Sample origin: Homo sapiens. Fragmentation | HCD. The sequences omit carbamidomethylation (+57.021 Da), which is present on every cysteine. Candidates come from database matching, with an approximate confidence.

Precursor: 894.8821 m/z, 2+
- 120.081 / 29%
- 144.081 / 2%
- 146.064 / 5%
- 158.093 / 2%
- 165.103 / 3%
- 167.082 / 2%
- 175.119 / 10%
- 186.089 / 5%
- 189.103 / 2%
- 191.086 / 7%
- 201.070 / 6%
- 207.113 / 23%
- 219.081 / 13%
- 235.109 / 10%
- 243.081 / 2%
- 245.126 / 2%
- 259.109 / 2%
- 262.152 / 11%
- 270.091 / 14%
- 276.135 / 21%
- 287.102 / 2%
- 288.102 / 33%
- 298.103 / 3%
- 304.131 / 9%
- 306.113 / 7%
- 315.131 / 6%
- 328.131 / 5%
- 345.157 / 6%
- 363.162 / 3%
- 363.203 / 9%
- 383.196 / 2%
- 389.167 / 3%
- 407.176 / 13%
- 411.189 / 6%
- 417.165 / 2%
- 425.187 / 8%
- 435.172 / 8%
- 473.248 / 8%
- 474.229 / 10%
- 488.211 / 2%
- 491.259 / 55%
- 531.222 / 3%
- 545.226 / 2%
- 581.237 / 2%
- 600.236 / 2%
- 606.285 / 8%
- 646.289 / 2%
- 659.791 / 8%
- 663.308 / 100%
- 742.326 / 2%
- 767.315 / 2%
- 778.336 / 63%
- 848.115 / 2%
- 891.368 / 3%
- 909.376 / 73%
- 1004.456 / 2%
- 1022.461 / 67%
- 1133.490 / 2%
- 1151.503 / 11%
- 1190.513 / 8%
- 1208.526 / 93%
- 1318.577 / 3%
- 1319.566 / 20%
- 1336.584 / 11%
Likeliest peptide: MSSFQGELMDGDQTSR (confidence 99%)
Modified residues: none
Formula: C71H113N21O29S2
Matched intensity: 88%
Cleavages seen: 14 of 15
Protein: E3 ubiquitin-protein ligase RNF34 (RNF34, Q969K3)
Protein positions: 190-205
Observed mass: 1787.750 Da
Order not shown by the fragments: M1-S2
Peak identities:
175.119 → y1
262.152 → y2
363.203 → y3
491.259 → y4
606.285 → y5
663.308 → y6
778.336 → y7
909.376 → y8
1022.461 → y9
1151.503 → y10
1208.526 → y11
1336.584 → y12
742.326 → y13++
219.081 → b2
306.113 → b3
581.237 → b5
158.093 → y1-NH3
245.126 → y2-NH3
473.248 → y4-H2O
474.229 → y4-NH3
891.368 → y8-H2O
1004.456 → y9-H2O
1133.490 → y10-H2O
1190.513 → y11-H2O
1318.577 → y12-H2O
1319.566 → y12-NH3
659.791 → y12-H2O++
201.070 → b2-H2O
288.102 → b3-H2O
435.172 → b4-H2O
191.086 → a2
186.089 → int. QG
207.113 → int. SF-CO
235.109 → int. SF
276.135 → int. FQ
315.131 → int. QGE
120.081 → immonium F